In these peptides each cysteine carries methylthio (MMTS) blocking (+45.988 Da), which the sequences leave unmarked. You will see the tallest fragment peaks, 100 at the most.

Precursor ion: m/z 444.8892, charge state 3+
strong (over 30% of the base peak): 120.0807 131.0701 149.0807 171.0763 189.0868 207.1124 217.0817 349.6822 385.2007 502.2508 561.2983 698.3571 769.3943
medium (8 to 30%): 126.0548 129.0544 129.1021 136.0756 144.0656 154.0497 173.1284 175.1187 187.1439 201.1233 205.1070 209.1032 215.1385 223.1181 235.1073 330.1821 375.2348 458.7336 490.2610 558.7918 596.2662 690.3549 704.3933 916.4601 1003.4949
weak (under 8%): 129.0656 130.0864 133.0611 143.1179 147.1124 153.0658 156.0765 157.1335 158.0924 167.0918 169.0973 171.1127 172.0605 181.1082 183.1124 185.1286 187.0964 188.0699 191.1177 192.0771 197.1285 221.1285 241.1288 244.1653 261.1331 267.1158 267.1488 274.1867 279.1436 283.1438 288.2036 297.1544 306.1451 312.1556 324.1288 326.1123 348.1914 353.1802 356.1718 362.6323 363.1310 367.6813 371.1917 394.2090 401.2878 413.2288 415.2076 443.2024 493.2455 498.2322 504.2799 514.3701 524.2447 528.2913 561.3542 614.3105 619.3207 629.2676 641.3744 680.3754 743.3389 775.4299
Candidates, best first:
#1 SEISFAHADSLR: 0.99
Formula: C57H89N17O20 | Calculated mass: 1331.6470 Da | Precursor error: -0.9 ppm | Intensity explained: 63% | Bonds covered: 10 of 11 | Precursor neutral mass: 1331.646 Da | Specificity: one end was not made by the enzyme
Labelled peaks:
ion	m/z
F immonium	120.0807
y1-NH3	158.0924
internal IS-CO	173.1284
y1	175.1187
internal AH-CO	181.1082
internal IS-H2O	183.1124
a2	189.0868
internal IS	201.1233
internal SF-CO	207.1124
internal AH	209.1032
b2	217.0817
internal SF	235.1073
y2	288.2036
internal SFA	306.1451
b3-H2O	312.1556
internal HAD	324.1288
internal ISF-H2O	330.1821
internal ISF	348.1914
y6²⁺	349.6822
internal FAH	356.1718
y3	375.2348
y7²⁺	385.2007
internal SFAH	443.2024
y8²⁺	458.7336
y4	490.2610
y9-H2O²⁺	493.2455
y9²⁺	502.2508
y10²⁺	558.7918
y5	561.2983
y11-H2O²⁺	614.3105
y6	698.3571
y7	769.3943
y8	916.4601
y9	1003.4949

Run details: In terms of species, the sample is from Marchantia polymorpha. Protein cleavage by trypsin. Instrument and fragmentation method: Orbitrap Exploris 480, HCD.